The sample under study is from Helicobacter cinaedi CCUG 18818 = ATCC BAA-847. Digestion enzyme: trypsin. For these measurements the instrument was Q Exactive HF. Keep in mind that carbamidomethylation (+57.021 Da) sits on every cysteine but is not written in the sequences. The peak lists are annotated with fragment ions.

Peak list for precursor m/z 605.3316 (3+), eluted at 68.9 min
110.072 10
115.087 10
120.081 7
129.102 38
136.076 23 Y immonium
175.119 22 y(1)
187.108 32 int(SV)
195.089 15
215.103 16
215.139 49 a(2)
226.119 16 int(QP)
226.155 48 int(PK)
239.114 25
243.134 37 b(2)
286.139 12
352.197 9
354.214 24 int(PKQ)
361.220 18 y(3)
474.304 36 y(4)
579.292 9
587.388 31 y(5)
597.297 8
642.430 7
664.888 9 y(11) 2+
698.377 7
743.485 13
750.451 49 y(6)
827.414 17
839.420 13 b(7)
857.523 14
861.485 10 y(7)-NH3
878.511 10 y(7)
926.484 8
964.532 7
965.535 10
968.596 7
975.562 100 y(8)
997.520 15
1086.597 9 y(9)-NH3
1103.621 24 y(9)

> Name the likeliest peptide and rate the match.
IEENPKQPQYIISVR (almost certain, 99%)
Looks chimeric with: DVAVESYTLSK, 2+, precursor 606.31. Ions: b(2) 215.10, b(3) 286.14, y(6) 698.38, y(7) 827.41, y(8) 926.48, y(9) 997.52